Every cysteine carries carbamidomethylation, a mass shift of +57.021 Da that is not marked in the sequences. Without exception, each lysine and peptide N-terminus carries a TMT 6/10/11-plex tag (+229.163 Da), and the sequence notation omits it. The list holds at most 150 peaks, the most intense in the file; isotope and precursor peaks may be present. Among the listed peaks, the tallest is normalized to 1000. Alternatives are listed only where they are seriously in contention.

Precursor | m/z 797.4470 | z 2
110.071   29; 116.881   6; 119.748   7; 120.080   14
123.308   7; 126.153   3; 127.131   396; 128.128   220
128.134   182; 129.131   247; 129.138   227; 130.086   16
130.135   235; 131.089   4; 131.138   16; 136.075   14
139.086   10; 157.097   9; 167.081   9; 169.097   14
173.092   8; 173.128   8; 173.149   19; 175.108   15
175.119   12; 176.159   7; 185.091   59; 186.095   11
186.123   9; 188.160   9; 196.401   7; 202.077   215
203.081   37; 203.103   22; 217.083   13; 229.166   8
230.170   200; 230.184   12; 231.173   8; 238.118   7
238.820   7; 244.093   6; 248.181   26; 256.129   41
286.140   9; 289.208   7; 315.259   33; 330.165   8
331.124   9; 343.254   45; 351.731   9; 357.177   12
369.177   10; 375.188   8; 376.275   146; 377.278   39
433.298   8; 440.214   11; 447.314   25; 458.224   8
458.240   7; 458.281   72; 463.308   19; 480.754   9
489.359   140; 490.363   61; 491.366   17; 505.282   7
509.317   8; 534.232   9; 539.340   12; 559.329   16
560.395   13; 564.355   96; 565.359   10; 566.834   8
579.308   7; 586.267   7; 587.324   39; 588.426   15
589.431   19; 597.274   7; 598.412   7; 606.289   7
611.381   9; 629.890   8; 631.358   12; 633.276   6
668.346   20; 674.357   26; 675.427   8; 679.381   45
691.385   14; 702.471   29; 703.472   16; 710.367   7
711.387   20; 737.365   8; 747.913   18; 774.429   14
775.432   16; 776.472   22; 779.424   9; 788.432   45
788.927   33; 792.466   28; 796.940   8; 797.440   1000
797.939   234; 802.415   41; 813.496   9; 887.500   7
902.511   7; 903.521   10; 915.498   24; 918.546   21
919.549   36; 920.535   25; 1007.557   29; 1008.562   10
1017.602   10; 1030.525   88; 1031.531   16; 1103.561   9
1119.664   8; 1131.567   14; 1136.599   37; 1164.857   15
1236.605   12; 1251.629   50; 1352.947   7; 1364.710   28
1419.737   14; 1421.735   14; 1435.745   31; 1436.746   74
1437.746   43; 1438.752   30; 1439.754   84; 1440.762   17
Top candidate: IDESQLDTSK 90%
Modified residues: only the fixed ones
Formula: C62[13C]8H118N14[15N]2O25
Monoisotopic mass: 1592.8663 Da
Error: +8.2 ppm
Matched intensity: 68%
Cleavages seen: 9 of 9
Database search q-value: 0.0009
Measured neutral mass: 1592.879 Da
Termini: one end was not made by the enzyme
Interpreted peaks: 797.440 [p(2+)], 127.131 [reporter ion], 129.131 [reporter ion], 130.135 [reporter ion], 797.939 [p(2+) M+1], 129.138 [reporter ion], 128.128 [reporter ion], 230.170 [cleaved tag], 128.134 [reporter ion], 376.275 [y1], 564.355 [y3], 1030.525 [b7], 458.281 [b2], 1251.629 [y9], 788.432 [p-H2O(2+)], 679.381 [y4], 343.254 [b1], 802.415 [b5], 377.278 [y1 M+1], 587.324 [b3], 1136.599 [y8], 788.927 [p-H2O(2+) M+1], 315.259 [a1], 1007.557 [y7], 792.466 [y5], 674.357 [b4], 915.498 [b6], 463.308 [y2], 1031.531 [b7 M+1], 775.432 [y5-NH3], 559.329 [a3], 131.138 [reporter ion], 1131.567 [b8], 357.177 [internal QLD], 1008.562 [y7 M+1], 565.359 [y3 M+1], 330.165 [internal LDT], 458.224 [internal ESQL], 231.173 [cleaved tag M+1], 887.500 [a6], 902.511 [y6-H2O]

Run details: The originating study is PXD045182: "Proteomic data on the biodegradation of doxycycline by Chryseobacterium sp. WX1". Organism: Chryseobacterium sp. P567. The sample: strain: WX1; material: cells; time: 24 h; medium: doxycycline degradation medium. Protease for the digest: trypsin. MS instrument: Orbitrap Exploris 480 | fragmentation: HCD.